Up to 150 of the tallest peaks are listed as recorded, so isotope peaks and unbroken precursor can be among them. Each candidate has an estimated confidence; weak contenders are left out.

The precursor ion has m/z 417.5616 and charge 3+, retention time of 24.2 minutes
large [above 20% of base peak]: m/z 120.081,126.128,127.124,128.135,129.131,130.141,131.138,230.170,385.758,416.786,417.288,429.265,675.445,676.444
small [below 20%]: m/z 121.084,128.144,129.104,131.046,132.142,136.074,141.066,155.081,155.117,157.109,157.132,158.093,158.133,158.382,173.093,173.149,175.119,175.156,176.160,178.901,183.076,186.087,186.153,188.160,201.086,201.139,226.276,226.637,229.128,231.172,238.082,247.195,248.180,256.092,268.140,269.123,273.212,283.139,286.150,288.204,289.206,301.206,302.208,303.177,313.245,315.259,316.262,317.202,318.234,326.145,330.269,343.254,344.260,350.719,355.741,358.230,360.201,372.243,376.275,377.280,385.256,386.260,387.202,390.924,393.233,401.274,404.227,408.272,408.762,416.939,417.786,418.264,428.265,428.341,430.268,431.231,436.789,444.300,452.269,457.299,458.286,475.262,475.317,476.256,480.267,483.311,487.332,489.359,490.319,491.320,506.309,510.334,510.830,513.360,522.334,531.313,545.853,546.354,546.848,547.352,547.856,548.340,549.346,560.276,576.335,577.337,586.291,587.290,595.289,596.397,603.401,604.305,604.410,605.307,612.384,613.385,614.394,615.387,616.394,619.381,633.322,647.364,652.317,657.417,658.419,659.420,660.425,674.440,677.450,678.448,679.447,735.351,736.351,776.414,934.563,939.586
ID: [TMT6plex]-AQFAEATQR 99%
PTMs: a TMT 6/10/11-plex tag on the N-terminus
Precursor mass error: +0.9 ppm
Bond coverage: 8 of 8
Protein: E3 UFM1-protein ligase 1 (UFL1, O94874)
Protein's organism: Homo sapiens
Precursor neutral mass: 1249.663 Da
Order taken from the database: none
Peaks accounted for:
  120.081 immonium F
  121.084 immonium F 13C
  126.128 tag reporter
  127.124 tag reporter
  128.135 tag reporter
  129.131 tag reporter
  130.141 tag reporter
  131.138 tag reporter
  132.142 tag reporter 13C
  157.109 y1-H2O
  158.093 y1-NH3
  175.119 y1
  229.128 y4-H2O++
  230.170 whole tag
  231.172 whole tag 13C
  273.212 a1
  286.150 y2-NH3
  301.206 b1
  302.208 b1 13C
  303.177 y2
  387.202 y3-NH3
  401.274 a2
  404.227 y3
  429.265 b2
  430.268 b2 13C
  475.262 y4
  548.340 a3
  549.346 a3 13C
  576.335 b3
  577.337 b3 13C
  586.291 y5-H2O
  587.290 y5-H2O 13C
  604.305 y5
  605.307 y5 13C
  776.414 b5

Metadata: Source species: Homo sapiens. Conditions of this sample: strain: SaOS-2; material: osteosarcoma cells; tmt mix: MST4 overexpression and empty vector control, three replicates each. Proteins were cut into peptides with trypsin. How were the spectra acquired? On Orbitrap Fusion, using HCD.